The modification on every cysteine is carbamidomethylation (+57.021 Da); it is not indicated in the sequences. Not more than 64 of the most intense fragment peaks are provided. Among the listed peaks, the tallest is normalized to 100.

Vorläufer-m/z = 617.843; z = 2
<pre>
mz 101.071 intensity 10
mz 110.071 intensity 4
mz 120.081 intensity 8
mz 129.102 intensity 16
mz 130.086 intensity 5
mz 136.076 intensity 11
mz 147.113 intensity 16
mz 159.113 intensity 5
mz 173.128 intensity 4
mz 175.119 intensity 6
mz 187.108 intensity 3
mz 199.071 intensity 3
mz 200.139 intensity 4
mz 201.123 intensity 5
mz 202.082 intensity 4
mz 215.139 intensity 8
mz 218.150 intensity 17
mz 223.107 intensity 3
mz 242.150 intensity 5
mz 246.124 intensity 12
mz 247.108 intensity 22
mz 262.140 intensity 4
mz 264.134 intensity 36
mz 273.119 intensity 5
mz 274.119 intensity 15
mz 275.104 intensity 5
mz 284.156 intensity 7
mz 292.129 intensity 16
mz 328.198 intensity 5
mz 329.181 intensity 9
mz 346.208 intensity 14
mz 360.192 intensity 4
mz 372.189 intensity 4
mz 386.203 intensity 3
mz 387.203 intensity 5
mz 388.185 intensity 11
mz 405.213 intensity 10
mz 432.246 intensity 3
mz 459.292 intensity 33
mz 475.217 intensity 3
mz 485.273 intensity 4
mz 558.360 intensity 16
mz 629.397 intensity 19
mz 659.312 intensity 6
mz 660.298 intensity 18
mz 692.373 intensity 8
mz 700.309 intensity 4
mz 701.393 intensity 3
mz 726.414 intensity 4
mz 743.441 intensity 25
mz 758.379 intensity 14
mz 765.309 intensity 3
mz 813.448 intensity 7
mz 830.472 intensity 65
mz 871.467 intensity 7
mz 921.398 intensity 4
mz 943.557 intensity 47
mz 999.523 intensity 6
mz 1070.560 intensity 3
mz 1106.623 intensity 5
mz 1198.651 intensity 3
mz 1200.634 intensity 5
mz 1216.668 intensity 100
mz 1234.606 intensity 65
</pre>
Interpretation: QYLSNAVLQAK [almost certain]
Modifications: none; Calculated monoisotopic mass: 1233.6717 Da; Stretches of unproven order: none
Assigned peaks: 101.071 [a1]; 129.102 [y1-H2O]; 130.086 [y1-NH3]; 136.076 [imm Y]; 147.113 [y1]; 200.139 [y2-H2O]; 201.123 [y2-NH3]; 202.082 [internal SN]; 218.150 [y2]; 242.150 [internal LQ]; 264.134 [a2]; 273.119 [internal SNA]; 274.119 [b2-H2O]; 275.104 [b2-NH3]; 292.129 [b2]; 328.198 [y3-H2O]; 329.181 [y3-NH3]; 346.208 [y3]; 372.189 [internal SNAV]; 386.203 [internal LSNA]; 387.203 [b3-H2O]; 388.185 [b3-NH3]; 405.213 [b3]; 459.292 [y4]; 475.217 [b4-NH3]; 558.360 [y5]; 629.397 [y6]; 659.312 [b6-H2O]; 660.298 [b6-NH3]; 726.414 [y7-NH3]; 743.441 [y7]; 758.379 [b7-H2O]; 813.448 [y8-NH3]; 830.472 [y8]; 871.467 [b8-H2O]; 943.557 [y9]; 999.523 [b9-H2O]; 1070.560 [b10-H2O]; 1106.623 [y10]

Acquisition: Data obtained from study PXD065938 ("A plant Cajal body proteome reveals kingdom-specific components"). The sample was obtained from Nicotiana benthamiana. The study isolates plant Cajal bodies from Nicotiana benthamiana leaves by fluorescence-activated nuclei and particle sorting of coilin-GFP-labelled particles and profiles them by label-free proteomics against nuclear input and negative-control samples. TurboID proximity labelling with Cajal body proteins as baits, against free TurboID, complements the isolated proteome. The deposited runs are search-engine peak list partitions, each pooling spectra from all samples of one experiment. The sample: material: leaf nuclear fractions and isolated Cajal bodies; extract: fluorescence-activated sorted nuclei and particles, crosslink reversed; method: label-free, Orbitrap Exploris 480, top20 HCD; pooled peak list. Enzyme: trypsin. Peaks come from MaxQuant's processed lists, in which most multiply charged fragments are given as 1+.